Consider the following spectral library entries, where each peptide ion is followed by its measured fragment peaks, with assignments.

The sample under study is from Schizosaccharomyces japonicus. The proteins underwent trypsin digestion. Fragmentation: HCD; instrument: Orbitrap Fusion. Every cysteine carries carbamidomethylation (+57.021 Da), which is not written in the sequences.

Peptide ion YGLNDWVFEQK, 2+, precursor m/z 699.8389
101.759=50
125.752=70
135.702=62
136.075=202 <immonium Y>
140.186=67
163.307=82
171.378=70
173.470=999
173.488=109
201.046=81
202.051=105
221.092=106 <b2>
237.086=241
243.224=87
294.108=282
381.141=534
475.931=105
551.283=358 <y4>
631.251=110
650.349=145 <y5>
664.367=122
690.534=92
690.844=120
801.330=121
836.424=289 <y6>
887.348=237
905.357=201
951.467=224
958.035=111
1004.456=127
1014.044=107
1018.424=150
1042.734=106
1065.502=412 <y8>
1109.455=126
1235.607=132 <y10>
1328.026=114
Confidence: 99%

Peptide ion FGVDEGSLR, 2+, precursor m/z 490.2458
101.591=12
102.068=13
120.080=252 <immonium F>
127.487=10
141.290=15
151.610=14
167.882=14
173.471=149
175.118=35 <y1>
177.101=53 <a2>
205.095=211 <b2>
215.101=22 <internal VD>
272.121=24 <internal GVD>
301.279=16
304.166=30 <b3>
375.241=17
419.192=39 <b4>
419.996=21
432.255=231 <y4>
493.754=18
543.287=38 <y5-H2O>
561.299=388 <y5>
592.288=22
658.309=28 <y6-H2O>
659.306=44
676.325=999 <y6>
695.041=18
721.333=27
775.393=279 <y7>
795.956=20
832.415=683 <y8>
Confidence: 99%

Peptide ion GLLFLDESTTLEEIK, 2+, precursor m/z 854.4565
120.081=109 <immonium F>
136.076=65
143.118=83 <a2>
171.114=137 <b2>
173.476=427
233.166=206 <internal LF-CO>
239.176=126
260.197=62 <y2>
261.161=179 <internal LF>
284.199=618 <b3>
318.183=75
352.262=61
371.232=61 <y3-H2O>
376.189=96 <internal FLD>
386.246=82
389.243=91 <y3>
403.272=223 <a4>
431.268=265 <b4>
499.333=83
516.356=136 <a5>
518.286=180 <y4>
544.355=104 <b5>
631.373=161 <y5>
732.419=132 <y6>
833.464=259 <y7>
845.950=59 <parent-NH3++>
846.447=79 <parent-NH3++ iso1>
872.421=65
889.441=68
920.498=494 <y8>
1018.480=77
1031.538=79 <y9-H2O>
1049.541=394 <y9>
1058.561=105
1146.564=85 <y10-H2O>
1164.570=999 <y10>
1277.653=649 <y11>
1278.658=649 <y11 iso1>
1424.719=132 <y12>
1425.729=183 <y12 iso1>
Confidence: 99%